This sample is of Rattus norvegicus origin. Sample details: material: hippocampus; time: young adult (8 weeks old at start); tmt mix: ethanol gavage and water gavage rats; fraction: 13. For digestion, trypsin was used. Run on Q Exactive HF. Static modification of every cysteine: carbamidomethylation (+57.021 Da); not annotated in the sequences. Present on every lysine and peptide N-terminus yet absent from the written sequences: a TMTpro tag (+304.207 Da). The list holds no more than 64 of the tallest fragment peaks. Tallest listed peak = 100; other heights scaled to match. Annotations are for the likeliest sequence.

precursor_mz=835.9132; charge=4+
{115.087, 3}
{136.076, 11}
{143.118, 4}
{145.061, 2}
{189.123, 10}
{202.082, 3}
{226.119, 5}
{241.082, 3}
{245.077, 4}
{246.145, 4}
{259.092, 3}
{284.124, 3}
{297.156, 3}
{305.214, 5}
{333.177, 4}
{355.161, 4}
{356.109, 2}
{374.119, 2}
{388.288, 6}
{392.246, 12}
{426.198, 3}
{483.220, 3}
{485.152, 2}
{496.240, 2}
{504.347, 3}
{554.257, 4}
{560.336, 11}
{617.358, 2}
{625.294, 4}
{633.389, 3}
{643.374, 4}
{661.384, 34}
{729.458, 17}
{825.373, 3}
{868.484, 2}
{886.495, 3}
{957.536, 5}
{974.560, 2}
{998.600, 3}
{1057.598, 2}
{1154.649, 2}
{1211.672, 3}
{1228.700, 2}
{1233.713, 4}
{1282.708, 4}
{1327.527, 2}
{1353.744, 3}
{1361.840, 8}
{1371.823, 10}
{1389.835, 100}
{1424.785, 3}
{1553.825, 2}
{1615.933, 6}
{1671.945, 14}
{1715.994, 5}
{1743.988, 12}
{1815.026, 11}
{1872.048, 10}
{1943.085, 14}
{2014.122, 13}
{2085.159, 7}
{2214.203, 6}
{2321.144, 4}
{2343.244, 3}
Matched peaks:
1389.84	b8
661.38	b4
729.46	PQAK internal
1943.09	b15
2014.12	b16
392.25	b1
1743.99	b12
136.08	immonium Y
560.34	b3
1815.03	b13
1371.82	b8-H2O
189.12	y2
1872.05	b14
1361.84	a8
2085.16	b17
1615.93	b10
2214.20	b18
957.54	b7
226.12	PQ internal
305.21	cleaved tag
1715.99	a12
333.18	y4
245.08	ED internal
643.37	b4-H2O
246.15	y3
355.16	PEGA internal
284.12	PEG internal
2343.24	b19
886.50	b6
241.08	EE-H2O internal
297.16	PQA internal
259.09	EE internal
202.08	SGG internal
426.20	PEGAA internal
504.35	AK internal
633.39	a4
483.22	PEGAAG internal
1327.53	y12
356.11	EED-H2O internal
374.12	EED internal
145.06	SG internal
496.24	y5
868.48	b6-H2O
Possible peptides:
* SPATPQAKPEGAAGAAAEEEEDEYSGGL [near certain]
Modified residues: only the fixed ones
Chemical formula: C130[13C]14H224N32[15N]4O54
Calculated mass: 3339.6240 Da
Precursor error: -0.1 ppm
From protein: Gamma-soluble NSF attachment protein (Napg, A6IXL2)
Protein positions: 284-311
Protein's organism: Rattus norvegicus
Observed mass: 3339.624 Da
Residues the ladder does not order: P2-A3, P5-Q6, P9-E10, G11-A12, E20-E23, G27-L28